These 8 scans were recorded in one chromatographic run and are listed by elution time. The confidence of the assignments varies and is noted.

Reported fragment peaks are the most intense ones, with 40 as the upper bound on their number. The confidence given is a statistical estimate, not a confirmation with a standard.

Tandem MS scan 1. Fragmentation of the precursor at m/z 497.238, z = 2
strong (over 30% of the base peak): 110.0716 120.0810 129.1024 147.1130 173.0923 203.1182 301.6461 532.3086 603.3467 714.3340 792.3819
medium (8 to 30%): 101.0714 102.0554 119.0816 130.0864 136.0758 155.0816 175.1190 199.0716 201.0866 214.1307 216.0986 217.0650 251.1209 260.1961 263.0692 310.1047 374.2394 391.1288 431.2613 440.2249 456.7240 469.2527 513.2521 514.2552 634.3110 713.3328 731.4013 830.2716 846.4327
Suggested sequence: M[Oxidation]DQATGNLK - 0.99
Share of listed intensity explained: 43%
Backbone bonds with an ion: 8 of 8
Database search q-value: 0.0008
Measured neutral mass: 992.461 Da
Fragment matches: 147.1130 -> y1, 260.1961 -> y2, 374.2394 -> y3, 431.2613 -> y4, 532.3086 -> y5, 603.3467 -> y6, 731.4013 -> y7, 846.4327 -> y8, 263.0692 -> b2, 391.1288 -> b3, 129.1024 -> y1-H2O, 130.0864 -> y1-NH3, 199.0716 -> b2-CH4SO, 101.0714 -> Imm-Q

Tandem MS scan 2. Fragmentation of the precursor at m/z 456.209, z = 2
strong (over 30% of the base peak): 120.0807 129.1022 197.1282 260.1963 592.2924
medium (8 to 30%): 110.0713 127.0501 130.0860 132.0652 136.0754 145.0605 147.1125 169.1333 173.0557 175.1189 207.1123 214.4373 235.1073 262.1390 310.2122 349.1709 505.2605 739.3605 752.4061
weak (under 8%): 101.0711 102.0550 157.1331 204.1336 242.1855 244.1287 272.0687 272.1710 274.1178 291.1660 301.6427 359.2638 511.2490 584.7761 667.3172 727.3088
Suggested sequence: GDFSGVSDK - 0.99
Share of listed intensity explained: 52%
Backbone bonds with an ion: 6 of 8
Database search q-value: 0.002
Measured neutral mass: 910.403 Da
Fragment matches: 147.1125 -> y1, 262.1390 -> y2, 349.1709 -> y3, 505.2605 -> y5, 592.2924 -> y6, 739.3605 -> y7, 173.0557 -> b2, 129.1022 -> y1-H2O, 130.0860 -> y1-NH3, 244.1287 -> y2-H2O, 145.0605 -> a2, 207.1123 -> FS-CO internal, 235.1073 -> FS internal, 120.0807 -> Imm-F

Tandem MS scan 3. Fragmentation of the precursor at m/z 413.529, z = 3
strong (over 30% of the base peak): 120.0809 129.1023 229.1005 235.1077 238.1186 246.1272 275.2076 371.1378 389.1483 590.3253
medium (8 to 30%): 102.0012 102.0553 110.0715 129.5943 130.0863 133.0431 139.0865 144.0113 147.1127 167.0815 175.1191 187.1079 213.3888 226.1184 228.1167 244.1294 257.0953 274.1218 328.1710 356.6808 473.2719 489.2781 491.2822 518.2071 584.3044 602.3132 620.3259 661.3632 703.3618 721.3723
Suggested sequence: none found
Measured neutral mass: 1237.565 Da

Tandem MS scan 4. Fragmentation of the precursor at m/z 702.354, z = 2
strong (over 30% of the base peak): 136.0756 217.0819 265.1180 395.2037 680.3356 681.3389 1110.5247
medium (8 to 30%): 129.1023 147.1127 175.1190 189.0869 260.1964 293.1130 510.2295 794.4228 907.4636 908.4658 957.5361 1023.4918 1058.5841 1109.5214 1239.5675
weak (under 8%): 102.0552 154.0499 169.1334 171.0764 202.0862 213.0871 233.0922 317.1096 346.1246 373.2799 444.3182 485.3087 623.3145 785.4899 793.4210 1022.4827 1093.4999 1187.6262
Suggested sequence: SEETGDNNLALLK - 0.99
Share of listed intensity explained: 20%
Backbone bonds with an ion: 8 of 12
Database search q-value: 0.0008
Measured neutral mass: 1402.693 Da
Fragment matches: 147.1127 -> y1, 260.1964 -> y2, 373.2799 -> y3, 444.3182 -> y4, 785.4899 -> y7, 957.5361 -> y9, 1058.5841 -> y10, 1187.6262 -> y11, 217.0819 -> b2, 346.1246 -> b3, 129.1023 -> y1-H2O, 189.0869 -> a2, 102.0552 -> Imm-E

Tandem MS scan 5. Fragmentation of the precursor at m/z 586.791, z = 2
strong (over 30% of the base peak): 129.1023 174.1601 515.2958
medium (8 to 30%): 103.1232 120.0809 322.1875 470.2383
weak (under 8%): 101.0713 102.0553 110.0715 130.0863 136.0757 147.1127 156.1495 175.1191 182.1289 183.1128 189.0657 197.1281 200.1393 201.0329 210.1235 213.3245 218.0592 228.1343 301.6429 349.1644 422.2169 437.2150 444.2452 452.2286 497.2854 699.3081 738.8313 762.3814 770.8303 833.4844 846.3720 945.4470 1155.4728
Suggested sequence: QVVFGW[Dioxidation]NYK - 0.35
Measured neutral mass: 1171.567 Da
Fragment matches: 147.1127 -> y1, 699.3081 -> y5, 846.3720 -> y6, 945.4470 -> y7, 228.1343 -> b2, 129.1023 -> y1-H2O, 130.0863 -> y1-NH3, 210.1235 -> b2-H2O, 101.0713 -> a1, 200.1393 -> a2, 120.0809 -> Imm-F, 136.0757 -> Imm-Y

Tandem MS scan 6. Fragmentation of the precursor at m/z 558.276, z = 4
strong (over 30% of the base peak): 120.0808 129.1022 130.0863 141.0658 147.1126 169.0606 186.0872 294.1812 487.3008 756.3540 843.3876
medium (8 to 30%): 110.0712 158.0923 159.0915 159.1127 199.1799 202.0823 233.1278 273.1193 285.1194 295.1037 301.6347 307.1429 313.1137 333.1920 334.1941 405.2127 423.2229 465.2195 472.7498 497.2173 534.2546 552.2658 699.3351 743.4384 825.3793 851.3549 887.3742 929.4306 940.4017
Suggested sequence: ILHLQHN[Deamidated]SISSITDDTFC[Carbamidomethyl]K - 0.50; ILHLQ[Deamidated]HNSISSITDDTFC[Carbamidomethyl]K - 0.10
These differ only in where the modification sits.
Measured neutral mass: 2229.075 Da
Fragment matches, taking the likeliest candidate: 147.1126 -> y1, 307.1429 -> y2, 472.7498 -> b8²⁺, 129.1022 -> y1-H2O, 130.0863 -> y1-NH3, 294.1812 -> b5-H2O²⁺, 199.1799 -> a2, 110.0712 -> Imm-H, 120.0808 -> Imm-F

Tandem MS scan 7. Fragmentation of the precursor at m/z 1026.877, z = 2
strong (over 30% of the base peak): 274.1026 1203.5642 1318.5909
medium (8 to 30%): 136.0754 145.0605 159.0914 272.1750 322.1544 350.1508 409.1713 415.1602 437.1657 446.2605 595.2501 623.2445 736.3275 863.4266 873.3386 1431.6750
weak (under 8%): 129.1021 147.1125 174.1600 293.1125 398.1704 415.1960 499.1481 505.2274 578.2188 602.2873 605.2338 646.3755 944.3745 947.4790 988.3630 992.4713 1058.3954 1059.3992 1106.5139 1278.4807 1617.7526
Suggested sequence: C[Pyro-carbamidomethyl]PEEFEGYGC[Carbamidomethyl]YC[Carbamidomethyl]GQEGK - 0.35
Measured neutral mass: 2051.739 Da
Fragment matches: 147.1125 -> y1, 1058.3954 -> y9, 1278.4807 -> y11, 499.1481 -> b4, 129.1021 -> y1-H2O, 136.0754 -> Imm-Y

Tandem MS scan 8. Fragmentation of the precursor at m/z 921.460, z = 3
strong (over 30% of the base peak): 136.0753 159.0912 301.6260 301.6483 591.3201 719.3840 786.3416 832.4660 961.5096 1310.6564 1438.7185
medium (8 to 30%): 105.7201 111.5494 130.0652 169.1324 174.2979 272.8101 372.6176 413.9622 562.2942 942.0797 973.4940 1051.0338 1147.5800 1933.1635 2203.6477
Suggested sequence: ASYSGISLFSNPVQYWEIQPATFR as its M+1 isotope - 0.90
Share of listed intensity explained: 47%
Backbone bonds with an ion: 7 of 23
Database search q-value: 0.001
Measured neutral mass: 2761.358 Da (M+1 peak)
Fragment matches: 591.3201 -> y5, 719.3840 -> y6, 832.4660 -> y7, 961.5096 -> y8, 1147.5800 -> y9, 1310.6564 -> y10, 1438.7185 -> y11, 136.0753 -> Imm-Y, 159.0912 -> Imm-W

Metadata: Species of origin: Xenopus laevis. The sample: material: calvaria bone (frontoparietal); time: stage NF60 (metamorphic tadpole). The digestion used trypsin. Fragmentation was carried out by HCD, with Q Exactive HF-X as the instrument.